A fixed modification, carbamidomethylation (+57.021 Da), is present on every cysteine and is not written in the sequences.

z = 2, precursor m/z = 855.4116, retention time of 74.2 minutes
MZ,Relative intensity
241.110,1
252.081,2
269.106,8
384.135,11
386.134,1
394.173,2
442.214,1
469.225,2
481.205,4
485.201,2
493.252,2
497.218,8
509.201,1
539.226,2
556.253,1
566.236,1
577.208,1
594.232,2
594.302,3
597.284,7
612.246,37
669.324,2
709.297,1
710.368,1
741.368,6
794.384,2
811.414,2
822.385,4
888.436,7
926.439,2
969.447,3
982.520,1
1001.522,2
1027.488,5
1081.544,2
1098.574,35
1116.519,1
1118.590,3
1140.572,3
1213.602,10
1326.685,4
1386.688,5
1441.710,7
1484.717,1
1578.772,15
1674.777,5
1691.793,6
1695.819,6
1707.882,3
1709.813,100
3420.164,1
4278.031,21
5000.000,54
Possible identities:
1. MHDLDPIFFTNGFR - high, 99%
Mods: none
Calculated mass: 1708.8032 Da
Mass error: +3.2 ppm
Matched intensity: 66%
Bonds covered: 10 of 13
Order not fixed by the main ion series: N11-R14
Assignments: a2+ (241.110) | b2+ (269.106) | b3+ (384.135) | a4+ (469.225) | int. HDLD (481.205) | y4+ (493.252) | b4+ (497.218) | b5-H2O+ (594.232) | y5+ (594.302) | b5+ (612.246) | b6+ (709.297) | y6+ (741.368) | a7+ (794.384) | b7+ (822.385) | y7+ (888.436) | b8+ (969.447) | y8+ (1001.522) | y9-NH3+ (1081.544) | y9+ (1098.574) | b9+ (1116.519) | y10+ (1213.602) | y11+ (1326.685) | y12+ (1441.710) | y13+ (1578.772) | p+ (1709.813)

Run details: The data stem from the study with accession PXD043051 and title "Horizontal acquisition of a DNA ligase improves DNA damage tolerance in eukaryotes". organism=Adineta vaga. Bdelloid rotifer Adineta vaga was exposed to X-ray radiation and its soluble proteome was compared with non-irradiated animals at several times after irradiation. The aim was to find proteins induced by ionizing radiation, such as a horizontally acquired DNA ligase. Digestion: trypsin. These spectra were measured on timsTOF Pro.